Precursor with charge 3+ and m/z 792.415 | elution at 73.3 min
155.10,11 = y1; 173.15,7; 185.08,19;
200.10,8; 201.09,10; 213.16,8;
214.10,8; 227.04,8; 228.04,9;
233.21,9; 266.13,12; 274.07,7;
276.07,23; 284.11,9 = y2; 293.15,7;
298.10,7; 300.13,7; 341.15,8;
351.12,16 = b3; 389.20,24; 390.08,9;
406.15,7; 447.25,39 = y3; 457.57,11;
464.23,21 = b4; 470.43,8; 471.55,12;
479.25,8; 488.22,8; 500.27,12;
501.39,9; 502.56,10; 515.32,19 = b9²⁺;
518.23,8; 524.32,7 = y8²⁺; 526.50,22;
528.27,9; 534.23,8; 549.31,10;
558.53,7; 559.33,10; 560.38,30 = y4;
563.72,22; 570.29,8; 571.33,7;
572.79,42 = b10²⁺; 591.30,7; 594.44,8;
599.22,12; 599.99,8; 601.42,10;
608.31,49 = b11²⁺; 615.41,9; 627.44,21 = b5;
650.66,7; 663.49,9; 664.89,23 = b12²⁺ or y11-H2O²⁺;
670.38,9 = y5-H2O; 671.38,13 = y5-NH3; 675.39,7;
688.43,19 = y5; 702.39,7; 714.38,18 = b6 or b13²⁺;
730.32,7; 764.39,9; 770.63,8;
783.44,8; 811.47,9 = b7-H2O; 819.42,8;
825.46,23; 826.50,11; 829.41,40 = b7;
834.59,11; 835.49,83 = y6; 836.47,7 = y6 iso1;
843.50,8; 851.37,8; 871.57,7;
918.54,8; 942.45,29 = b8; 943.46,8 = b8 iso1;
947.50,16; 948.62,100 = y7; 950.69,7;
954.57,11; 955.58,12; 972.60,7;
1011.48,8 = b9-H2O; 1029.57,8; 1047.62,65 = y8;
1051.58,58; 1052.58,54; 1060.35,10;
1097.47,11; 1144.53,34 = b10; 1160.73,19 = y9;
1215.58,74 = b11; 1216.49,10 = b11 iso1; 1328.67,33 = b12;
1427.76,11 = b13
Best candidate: VNHLYSDLSDALVIFQLYEK[Label:13C(6)15N(2)]
Confidence: 0.99
Share of listed intensity explained: 53%
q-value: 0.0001
Protein: Plastin-2 (LCP1, P13796)
Protein positions: 413-432
Species: Homo sapiens

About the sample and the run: This one is from Homo sapiens. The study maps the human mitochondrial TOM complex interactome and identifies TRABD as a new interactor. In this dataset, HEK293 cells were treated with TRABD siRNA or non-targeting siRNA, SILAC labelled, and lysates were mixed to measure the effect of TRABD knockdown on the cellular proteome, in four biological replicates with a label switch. The sample: strain: HEK293 Flp-In T-REx; material: whole cell lysate; medium: SILAC DMEM high glucose with 10% dialyzed FBS; time: 72 h after siRNA transfection; silac mix: TRABD siRNA versus non-targeting siRNA. Proteins were cut into peptides with trypsin. Instrument: Orbitrap Ascend; fragmentation: HCD. Expect fragment mass errors of up to 0.5 m/z.